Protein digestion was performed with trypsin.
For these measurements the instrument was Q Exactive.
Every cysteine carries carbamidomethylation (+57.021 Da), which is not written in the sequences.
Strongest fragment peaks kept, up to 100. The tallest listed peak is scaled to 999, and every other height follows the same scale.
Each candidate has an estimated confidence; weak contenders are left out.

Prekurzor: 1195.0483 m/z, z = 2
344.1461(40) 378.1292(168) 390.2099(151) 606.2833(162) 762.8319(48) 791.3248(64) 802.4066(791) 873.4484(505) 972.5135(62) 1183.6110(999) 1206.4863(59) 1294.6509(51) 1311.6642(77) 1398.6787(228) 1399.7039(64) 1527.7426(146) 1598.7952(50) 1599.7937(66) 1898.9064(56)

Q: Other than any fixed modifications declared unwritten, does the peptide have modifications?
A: No, none.

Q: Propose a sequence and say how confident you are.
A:
1) FDDLGGGEAESQPNVAPVSEGASR - 99%

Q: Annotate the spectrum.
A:
- 390.2099: y4
- 606.2833: y6
- 802.4066: y8
- 873.4484: y9
- 972.5135: y10
- 1183.6110: y12
- 1311.6642: y13
- 1398.6787: y14
- 1527.7426: y15
- 1598.7952: y16
- 1898.9064: y20
- 378.1292: b3
- 791.3248: b8
- 1206.4863: b12
- 1294.6509: y13-NH3
- 344.1461: internal DDL
- 1599.7937: y16 isotope

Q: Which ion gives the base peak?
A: The signal at m/z 1183.6110 corresponds to y12, namely the last 12 residues (PNVAPVSEGASR), charge 1+.

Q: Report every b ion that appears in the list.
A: b3, b8 and b12.

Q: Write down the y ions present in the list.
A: y4, y6, y8, y9, y10, y12, y13, y14, y15, y16 and y20.